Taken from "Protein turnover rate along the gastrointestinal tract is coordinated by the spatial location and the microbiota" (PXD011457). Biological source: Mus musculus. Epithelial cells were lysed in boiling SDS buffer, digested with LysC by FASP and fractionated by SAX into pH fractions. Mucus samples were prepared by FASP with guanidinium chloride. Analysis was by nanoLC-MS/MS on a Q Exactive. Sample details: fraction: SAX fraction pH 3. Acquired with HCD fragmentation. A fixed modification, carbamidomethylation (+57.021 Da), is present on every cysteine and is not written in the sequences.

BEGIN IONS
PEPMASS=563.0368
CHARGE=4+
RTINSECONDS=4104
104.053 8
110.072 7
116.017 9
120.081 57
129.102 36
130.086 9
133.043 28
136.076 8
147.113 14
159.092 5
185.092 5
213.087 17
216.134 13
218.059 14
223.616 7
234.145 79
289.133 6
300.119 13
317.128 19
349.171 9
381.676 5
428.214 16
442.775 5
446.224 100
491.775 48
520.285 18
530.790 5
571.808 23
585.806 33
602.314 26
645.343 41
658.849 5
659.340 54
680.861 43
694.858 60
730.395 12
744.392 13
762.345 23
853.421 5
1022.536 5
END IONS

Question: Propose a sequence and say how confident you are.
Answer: VNDRRILDGMFAVCGVPDSK
Reliability: almost certain
Alternatives: nothing close

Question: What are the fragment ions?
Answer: 104.053 (imm(M)), 120.081 (imm(F)), 129.102 (y1-H2O), 130.086 (y1-NH3), 133.043 (imm(C(cam))), 147.113 (y1), 185.092 (int(PD-CO)), 213.087 (int(PD)), 216.134 (y2-H2O), 218.059 (int(CG)), 223.616 (y4++), 234.145 (y2), 300.119 (int(PDS)), 317.128 (int(VCG)), 349.171 (y3), 381.676 (y7++), 428.214 (y4-H2O), 446.224 (y4), 491.775 (b8++), 520.285 (b9++), 585.806 (b10++), 602.314 (y6), 659.340 (b11++), 694.858 (b12++), 744.392 (b13++), 762.345 (y7), 1022.536 (b9-NH3)

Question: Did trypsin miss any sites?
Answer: n = 2; after R4 and R5.

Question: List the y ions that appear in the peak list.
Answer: y1, y2, y3, y4, y6 and y7.

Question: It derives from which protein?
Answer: Histidine--tRNA ligase, cytoplasmic (Hars1, Q61035), residues 211 to 230.

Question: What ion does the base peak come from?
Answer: Peak m/z 446.224 -> y4: the last 4 residues (PDSK), charge 1+.